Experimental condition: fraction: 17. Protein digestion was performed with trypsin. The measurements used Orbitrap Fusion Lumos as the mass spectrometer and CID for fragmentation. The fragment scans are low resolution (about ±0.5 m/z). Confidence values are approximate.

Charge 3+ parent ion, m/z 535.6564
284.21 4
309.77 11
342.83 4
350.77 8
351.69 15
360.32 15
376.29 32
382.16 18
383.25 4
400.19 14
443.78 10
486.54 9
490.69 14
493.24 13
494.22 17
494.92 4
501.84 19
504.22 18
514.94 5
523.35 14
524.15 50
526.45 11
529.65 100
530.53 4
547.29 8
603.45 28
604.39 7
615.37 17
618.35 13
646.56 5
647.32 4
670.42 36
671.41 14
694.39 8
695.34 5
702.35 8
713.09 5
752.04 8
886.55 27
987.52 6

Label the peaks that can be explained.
{"y1": 376.29, "y2": 504.22, "y3": 618.35, "y3++": 309.77, "y4++": 360.32, "y6++": 501.84, "b3": 603.45, "b4++": 350.77, "b5": 886.55, "b5++": 443.78, "b6": 987.52, "b6++": 494.22, "b8++": 615.37, "y4-NH3": 702.35, "y4-NH3++ or y4-H2O++": 351.69, "precursor-H2O+++": 529.65, "b3 13C": 604.39}

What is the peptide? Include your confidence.
1. [+229.1629]-LFIPWTNQK[+229.1629] (99%)

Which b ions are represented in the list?
b3, b4, b5, b6 and b8.

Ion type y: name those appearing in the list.
y1, y2, y3, y4 and y6.

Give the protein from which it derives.
Integrator complex subunit 11 (INTS11, Q5TA45), residues 281 to 289.

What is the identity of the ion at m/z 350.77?
Ion: b4++. m/z: 350.77. Corresponds to the first 4 residues (LFIP), charge 2+.